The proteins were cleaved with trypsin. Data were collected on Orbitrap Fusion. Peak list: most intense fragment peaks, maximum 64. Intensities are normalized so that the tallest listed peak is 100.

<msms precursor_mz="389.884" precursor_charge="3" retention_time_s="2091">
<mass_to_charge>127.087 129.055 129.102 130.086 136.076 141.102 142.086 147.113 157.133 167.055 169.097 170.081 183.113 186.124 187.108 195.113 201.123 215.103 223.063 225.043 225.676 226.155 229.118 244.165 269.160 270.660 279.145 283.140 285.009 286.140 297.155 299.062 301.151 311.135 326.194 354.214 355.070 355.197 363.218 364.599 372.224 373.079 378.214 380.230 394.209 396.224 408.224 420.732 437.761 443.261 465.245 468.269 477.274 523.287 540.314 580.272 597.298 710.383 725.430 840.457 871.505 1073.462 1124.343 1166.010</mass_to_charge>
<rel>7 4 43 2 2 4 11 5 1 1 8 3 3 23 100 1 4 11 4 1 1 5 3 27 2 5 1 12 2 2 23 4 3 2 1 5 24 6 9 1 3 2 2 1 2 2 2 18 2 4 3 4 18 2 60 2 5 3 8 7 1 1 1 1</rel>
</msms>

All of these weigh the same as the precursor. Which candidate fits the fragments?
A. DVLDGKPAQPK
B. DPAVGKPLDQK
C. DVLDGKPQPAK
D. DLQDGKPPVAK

Chosen: A (DVLDGKPAQPK). For the b and y ions, the match counts are 12 for A, 1 for B, 10 for C and 2 for D.

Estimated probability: 0.99
Interpreted peaks: 187.108 (a2) | 540.314 (y5) | 129.102 (y1-18) | 244.165 (y2) | 297.155 (internal PAQ) | 186.124 (internal GK) | 477.274 (y9^2+) | 420.732 (y8^2+) | 215.103 (b2) | 363.218 (y7^2+) | 725.430 (y7) | 169.097 (internal PA) | 840.457 (y8) | 355.197 (y3-17) | 270.660 (y5^2+) | 226.155 (y2-18) | 147.113 (y1) | 354.214 (y3-18) | 201.123 (internal LD-28) | 468.269 (y9-18^2+) | 443.261 (y4) | 141.102 (internal PA-28) | 229.118 (internal LD) | 301.151 (internal DGK) | 372.224 (y3) | 523.287 (y5-17) | 394.209 (internal PAQP) | 130.086 (y1-17) | 286.140 (internal LDG) | 326.194 (y6-17^2+)